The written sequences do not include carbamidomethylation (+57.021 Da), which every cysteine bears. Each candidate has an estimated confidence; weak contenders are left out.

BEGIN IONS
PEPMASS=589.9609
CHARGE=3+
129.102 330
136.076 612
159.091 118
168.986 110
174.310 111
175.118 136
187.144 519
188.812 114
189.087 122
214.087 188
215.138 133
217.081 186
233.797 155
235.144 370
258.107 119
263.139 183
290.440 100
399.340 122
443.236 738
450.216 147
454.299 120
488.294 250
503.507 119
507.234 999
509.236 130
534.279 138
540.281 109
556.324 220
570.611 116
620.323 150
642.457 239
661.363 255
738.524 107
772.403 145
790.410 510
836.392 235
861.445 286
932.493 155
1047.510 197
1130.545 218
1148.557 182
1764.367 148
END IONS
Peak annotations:
- Imm-Y, 136.076
- y1, 175.118
- int(TI-CO), 187.144
- int(DT-CO), 189.087
- int(TI), 215.138
- int(DT), 217.081
- int(AAD), 258.107
- y4-CH4SO, 443.236
- y3, 450.216
- y4, 507.234
- y5-CH4SO, 556.324
- y5, 620.323
- b5, 661.363
- b6-H2O, 772.403
- b6, 790.410
- y7, 836.392
- b7, 861.445
- b9, 1047.510
- b10-H2O, 1130.545
- b10, 1148.557
Peptide matches:
1. YRDLIEAADTIGQM(+15.99)R	99%
Modifications: oxidation on M14
Calculated mass: 1766.8621 Da
Intensity explained: 63%
Backbone bonds with an ion: 9 of 14
Protein: Conserved oligomeric Golgi complex subunit 1 (COG1, Q8WTW3)

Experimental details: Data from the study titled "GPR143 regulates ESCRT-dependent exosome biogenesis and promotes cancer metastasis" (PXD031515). This sample is of Homo sapiens origin. Instrument | Q Exactive.